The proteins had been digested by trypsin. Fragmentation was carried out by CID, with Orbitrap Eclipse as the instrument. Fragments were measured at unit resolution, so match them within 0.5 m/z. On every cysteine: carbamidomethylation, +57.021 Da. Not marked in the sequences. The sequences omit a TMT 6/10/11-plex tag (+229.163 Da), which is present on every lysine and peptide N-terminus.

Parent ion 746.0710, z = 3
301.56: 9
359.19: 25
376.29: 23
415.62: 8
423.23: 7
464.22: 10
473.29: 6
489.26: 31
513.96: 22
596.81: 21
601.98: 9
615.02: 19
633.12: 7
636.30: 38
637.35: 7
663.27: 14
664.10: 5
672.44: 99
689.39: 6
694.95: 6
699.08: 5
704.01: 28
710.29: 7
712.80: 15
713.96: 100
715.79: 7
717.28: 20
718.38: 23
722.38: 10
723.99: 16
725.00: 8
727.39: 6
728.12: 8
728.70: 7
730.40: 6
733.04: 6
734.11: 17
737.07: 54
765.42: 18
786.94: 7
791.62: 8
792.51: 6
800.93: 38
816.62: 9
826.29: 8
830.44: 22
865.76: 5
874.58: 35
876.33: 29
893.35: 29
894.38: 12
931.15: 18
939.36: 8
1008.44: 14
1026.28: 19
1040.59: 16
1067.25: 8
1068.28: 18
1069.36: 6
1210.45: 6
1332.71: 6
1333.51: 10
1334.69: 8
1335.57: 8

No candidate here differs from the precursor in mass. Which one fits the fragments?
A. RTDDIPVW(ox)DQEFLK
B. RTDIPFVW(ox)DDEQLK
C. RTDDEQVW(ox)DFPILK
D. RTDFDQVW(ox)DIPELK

Choice A (RTDDIPVW(ox)DQEFLK).

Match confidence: 90%
Ion assignments: 672.44 = b9++, 800.93 = b11++, 636.30 = y3, 874.58 = b12++, 489.26 = y2, 876.33 = y5-NH3, 893.35 = y5, 704.01 = y9++, 359.19 = b4++ or y1-NH3, 376.29 = y1, 513.96 = b7++, 830.44 = b5, 596.81 = y7-H2O++, 717.28 = b4, 615.02 = b8++, 1026.28 = b7, 765.42 = y4, 931.15 = b13++, 663.27 = b9-H2O++, 1008.44 = y6, 894.38 = y5 13C, 464.22 = b6++, 301.56 = b3++, 415.62 = b5++, 637.35 = y3 13C, 727.39 = b10-H2O++, 1210.45 = y7, 689.39 = a4, 694.95 = y9-H2O++